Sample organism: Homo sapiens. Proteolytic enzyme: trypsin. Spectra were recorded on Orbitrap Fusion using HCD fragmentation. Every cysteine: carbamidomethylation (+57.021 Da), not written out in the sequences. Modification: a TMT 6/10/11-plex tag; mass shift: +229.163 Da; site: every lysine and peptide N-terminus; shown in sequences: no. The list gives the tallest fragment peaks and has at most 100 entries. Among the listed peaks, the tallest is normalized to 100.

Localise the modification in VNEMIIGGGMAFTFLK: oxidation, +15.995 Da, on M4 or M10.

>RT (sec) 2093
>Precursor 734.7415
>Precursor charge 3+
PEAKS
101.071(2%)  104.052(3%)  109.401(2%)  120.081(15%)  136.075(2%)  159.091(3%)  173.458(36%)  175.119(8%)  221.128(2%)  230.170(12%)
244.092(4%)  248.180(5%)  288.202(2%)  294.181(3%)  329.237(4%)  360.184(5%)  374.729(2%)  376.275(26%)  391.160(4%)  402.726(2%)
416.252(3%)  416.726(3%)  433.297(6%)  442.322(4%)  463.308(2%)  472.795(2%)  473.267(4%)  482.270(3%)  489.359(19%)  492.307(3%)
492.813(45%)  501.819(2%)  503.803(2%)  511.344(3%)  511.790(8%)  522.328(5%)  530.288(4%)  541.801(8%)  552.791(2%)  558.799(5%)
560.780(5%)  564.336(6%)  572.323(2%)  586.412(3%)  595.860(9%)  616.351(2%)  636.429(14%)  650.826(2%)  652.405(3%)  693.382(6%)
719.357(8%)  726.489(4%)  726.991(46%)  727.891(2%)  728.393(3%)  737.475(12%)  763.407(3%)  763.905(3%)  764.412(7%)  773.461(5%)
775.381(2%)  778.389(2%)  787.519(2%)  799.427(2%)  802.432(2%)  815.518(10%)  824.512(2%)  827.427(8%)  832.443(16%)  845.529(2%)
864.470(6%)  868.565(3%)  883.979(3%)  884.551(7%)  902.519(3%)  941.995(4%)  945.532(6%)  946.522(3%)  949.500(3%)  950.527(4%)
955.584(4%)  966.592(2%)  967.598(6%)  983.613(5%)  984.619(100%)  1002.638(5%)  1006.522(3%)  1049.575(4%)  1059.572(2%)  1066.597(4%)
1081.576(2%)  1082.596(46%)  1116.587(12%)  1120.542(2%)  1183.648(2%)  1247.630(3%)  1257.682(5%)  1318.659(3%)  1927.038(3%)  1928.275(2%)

ion(s): b4 at 719.357, b5 at 832.443 and b9 at 1116.587 | fits: M4 | does not fit: M10. The site is M4, that is, VNEM(ox)IIGGGMAFTFLK.

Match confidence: confident
Ion assignments:
- 376.28: y1
- 489.36: y2
- 636.43: y3
- 737.48: y4
- 884.55: y5
- 955.58: y6
- 1257.68: y10
- 329.24: b1
- 572.32: b3
- 719.36: b4
- 832.44: b5
- 945.53: b6
- 1059.57: b8
- 1116.59: b9
- 1247.63: b10
- 1318.66: b11
- 1183.65: y9-NH3
- 104.05: Imm-M
- 120.08: Imm-F
- 230.17: cleaved tag